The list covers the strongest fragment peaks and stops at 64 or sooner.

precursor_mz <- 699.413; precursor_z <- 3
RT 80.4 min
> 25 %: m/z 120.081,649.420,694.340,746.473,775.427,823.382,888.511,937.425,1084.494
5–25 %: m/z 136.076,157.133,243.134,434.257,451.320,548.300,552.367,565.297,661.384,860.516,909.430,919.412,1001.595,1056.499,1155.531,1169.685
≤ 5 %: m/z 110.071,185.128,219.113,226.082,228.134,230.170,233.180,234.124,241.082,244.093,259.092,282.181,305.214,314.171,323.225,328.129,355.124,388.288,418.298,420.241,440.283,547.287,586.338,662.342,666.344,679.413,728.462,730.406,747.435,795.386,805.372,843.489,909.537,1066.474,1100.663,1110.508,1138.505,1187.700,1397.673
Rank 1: (tmtpro)-DQLNIIVSYPPTK(tmtpro) [secure]
Modifications: a TMTpro tag on the N-terminus and a TMTpro tag on K13 | Elemental formula: C84[13C]14H160N18[15N]4O27 | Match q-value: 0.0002 | From protein: Phosphatidylinositol 3-kinase catalytic subunit type 3 (Pik3c3, O88763) | Species: Rattus norvegicus | Order not fixed by the main ion series: none
Marked peaks:
y4	746.473
b4	775.427
b5	888.511
y3	649.420
b3	661.384
Imm-Y	136.076
b2	548.300
b6	1001.595
y1	451.320
b8-H2O	1169.685
y2	552.367
a5	860.516
b7	1100.663
whole tag	305.214
b1	420.241
y5	909.537
internal LN	228.134
y4-H2O	728.462
a4	747.435
b8	1187.700

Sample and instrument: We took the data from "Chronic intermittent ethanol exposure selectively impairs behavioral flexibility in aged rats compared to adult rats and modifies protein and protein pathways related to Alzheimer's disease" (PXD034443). Sample species: Rattus norvegicus. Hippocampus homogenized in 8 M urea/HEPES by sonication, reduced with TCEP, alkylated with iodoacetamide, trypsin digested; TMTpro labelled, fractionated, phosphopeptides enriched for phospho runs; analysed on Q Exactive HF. Sample conditions: material: hippocampus; time: aged (70 weeks old at start); tmt mix: ethanol gavage and water gavage rats; fraction: 10. Peptides were generated by digestion with trypsin. Acquired on Q Exactive HF.